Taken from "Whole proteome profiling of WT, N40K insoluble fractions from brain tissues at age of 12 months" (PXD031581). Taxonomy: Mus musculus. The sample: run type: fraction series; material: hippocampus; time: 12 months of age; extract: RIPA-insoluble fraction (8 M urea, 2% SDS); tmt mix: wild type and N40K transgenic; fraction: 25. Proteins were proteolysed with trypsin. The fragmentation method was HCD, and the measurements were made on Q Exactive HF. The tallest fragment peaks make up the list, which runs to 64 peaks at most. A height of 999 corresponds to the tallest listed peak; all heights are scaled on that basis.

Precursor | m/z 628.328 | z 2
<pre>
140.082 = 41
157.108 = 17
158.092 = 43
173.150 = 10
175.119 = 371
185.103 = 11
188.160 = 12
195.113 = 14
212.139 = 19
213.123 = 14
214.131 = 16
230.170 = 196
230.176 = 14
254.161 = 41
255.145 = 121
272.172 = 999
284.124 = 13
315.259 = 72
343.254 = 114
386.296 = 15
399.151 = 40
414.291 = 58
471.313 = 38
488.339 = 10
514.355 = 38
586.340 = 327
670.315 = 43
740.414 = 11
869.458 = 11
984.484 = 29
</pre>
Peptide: (tmt)-LAGDPGEDPR
Est. probability: 99%
Modified residues: a TMT 6/10/11-plex tag on the N-terminus; Formula: C50[13C]4H87N14[15N]O19; Monoisotopic mass: 1254.6407 Da; Bonds covered: 8 of 9; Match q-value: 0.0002; Protein match: Chronophin (Pdxp, P60487); Position in protein: 129-138; Taxon: Mus musculus; Observed mass: 1254.641 Da
Peak identities: y1+ at 175.12, y2+ at 272.17, y6+ at 670.32, b1+ at 343.25, b2+ at 414.29, b3+ at 471.31, b4+ at 586.34, b6+ at 740.41, b7+ at 869.46, b8+ at 984.48, y1-H2O+ at 157.11, y1-NH3+ at 158.09, y2-H2O+ at 254.16, y2-NH3+ at 255.15, a1+ at 315.26, a2+ at 386.30, int(PGE) at 284.12, int(DPGE) at 399.15, whole tag at 230.17